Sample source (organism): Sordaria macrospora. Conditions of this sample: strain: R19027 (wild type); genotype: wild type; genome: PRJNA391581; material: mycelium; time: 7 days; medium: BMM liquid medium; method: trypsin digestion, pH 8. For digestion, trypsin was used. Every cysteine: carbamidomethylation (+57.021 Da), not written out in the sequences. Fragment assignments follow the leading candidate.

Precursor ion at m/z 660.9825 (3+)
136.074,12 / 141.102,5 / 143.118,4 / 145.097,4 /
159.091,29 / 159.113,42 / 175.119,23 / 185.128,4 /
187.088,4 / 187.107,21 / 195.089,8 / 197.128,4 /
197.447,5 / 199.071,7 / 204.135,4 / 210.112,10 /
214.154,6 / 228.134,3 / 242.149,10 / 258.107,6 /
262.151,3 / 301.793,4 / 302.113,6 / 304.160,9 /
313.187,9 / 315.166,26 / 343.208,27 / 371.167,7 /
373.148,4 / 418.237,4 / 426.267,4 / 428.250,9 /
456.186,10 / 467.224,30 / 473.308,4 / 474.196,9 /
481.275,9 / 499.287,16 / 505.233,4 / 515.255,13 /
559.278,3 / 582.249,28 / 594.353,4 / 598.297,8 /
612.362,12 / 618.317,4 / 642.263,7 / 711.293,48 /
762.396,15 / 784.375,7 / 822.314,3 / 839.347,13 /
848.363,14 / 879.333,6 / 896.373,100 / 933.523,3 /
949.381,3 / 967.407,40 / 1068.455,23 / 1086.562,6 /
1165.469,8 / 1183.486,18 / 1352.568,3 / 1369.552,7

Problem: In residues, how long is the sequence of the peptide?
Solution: Residue count: 17.

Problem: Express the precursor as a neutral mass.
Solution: In daltons, 1979.926, from (m/z − 1.00728) × 3.

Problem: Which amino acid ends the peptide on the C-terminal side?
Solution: Arginine, R.

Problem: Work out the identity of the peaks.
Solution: 175.119 y1 +R | 304.160 y2 +E | 467.224 y3 +Y | 582.249 y4 +D | 711.293 y5 +E | 839.347 y6 +Q | 896.373 y7 +G | 967.407 y8 +A | 1068.455 y9 +T | 1183.486 y10 +D | 1369.552 y11 +W | 187.107 b2 +SV | 315.166 b3 +Q | 428.250 b4 +L | 499.287 b5 +A | 1165.469 y10-H2O | 481.275 b5-H2O | 594.353 b6-H2O | 159.113 a2 | 185.128 internal LA | 214.154 internal QL-CO | 228.134 internal VQ | 242.149 internal QL | 258.107 internal QE | 302.113 internal WD | 313.187 internal QLA | 426.267 internal QLAL | 474.196 internal WDTA | 136.074 immonium Y | 159.091 immonium W

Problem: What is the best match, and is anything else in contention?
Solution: {"SVQLALWDTAGQEDYER": 0.99}